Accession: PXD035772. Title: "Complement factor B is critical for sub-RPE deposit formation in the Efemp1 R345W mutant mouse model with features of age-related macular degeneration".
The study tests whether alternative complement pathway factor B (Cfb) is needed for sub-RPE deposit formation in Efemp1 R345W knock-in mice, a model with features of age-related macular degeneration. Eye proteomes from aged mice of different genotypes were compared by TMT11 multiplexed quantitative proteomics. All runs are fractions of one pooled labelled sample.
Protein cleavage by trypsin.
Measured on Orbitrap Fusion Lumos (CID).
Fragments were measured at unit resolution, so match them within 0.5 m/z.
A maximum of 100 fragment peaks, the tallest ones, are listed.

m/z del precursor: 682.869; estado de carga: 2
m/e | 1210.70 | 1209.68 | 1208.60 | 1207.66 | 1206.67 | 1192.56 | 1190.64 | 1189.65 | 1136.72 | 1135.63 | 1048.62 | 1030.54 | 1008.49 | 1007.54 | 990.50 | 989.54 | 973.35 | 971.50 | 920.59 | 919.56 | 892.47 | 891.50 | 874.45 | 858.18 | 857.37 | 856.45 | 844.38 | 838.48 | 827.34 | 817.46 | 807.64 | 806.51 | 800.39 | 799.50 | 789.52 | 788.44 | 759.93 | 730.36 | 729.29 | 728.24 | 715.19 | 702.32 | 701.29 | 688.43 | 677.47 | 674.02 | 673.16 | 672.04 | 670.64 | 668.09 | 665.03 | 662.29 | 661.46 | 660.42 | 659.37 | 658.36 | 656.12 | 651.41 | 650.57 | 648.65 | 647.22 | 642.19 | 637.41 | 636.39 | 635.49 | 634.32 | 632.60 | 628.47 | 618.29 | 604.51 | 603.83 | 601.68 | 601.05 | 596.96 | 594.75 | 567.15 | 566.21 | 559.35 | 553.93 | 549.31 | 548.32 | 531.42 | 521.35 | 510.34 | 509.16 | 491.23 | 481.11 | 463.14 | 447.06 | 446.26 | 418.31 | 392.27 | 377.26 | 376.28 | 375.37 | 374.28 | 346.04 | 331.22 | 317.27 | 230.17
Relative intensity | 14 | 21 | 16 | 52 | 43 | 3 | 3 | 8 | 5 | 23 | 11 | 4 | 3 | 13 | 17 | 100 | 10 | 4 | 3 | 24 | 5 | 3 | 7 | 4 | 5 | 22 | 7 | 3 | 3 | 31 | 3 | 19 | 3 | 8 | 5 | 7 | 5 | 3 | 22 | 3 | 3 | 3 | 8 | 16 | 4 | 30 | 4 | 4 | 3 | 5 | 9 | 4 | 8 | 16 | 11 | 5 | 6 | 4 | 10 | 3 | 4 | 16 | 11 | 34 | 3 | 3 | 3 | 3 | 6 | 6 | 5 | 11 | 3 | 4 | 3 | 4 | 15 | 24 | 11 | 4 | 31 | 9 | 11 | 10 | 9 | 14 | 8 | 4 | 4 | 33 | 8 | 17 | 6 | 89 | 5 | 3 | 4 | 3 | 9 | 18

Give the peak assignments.
* 317.27 = b1
* 376.28 = y1
* 377.26 = y1 isotope
* 418.31 = a2
* 446.26 = b2
* 447.06 = b2 isotope
* 491.23 = y2
* 531.42 = a3 or y3-17
* 548.32 = y3
* 549.31 = y3 isotope
* 559.35 = b3
* 659.37 = y4-18
* 660.42 = y4-17 or a4
* 674.02 = precursor-18^2
* 677.47 = y4
* 688.43 = b4
* 788.44 = y5-18
* 799.50 = b5-18
* 800.39 = b5-18 isotope
* 806.51 = y5
* 807.64 = y5 isotope
* 817.46 = b5
* 856.45 = b6-18
* 857.37 = b6-18 isotope
* 874.45 = b6
* 919.56 = y6
* 920.59 = y6 isotope
* 971.50 = b7-18
* 989.54 = b7
* 990.50 = b7 isotope
* 1030.54 = y7-18
* 1048.62 = y7

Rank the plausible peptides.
{"(+229.16)-SELEEGDK(+229.16)": "very strong"}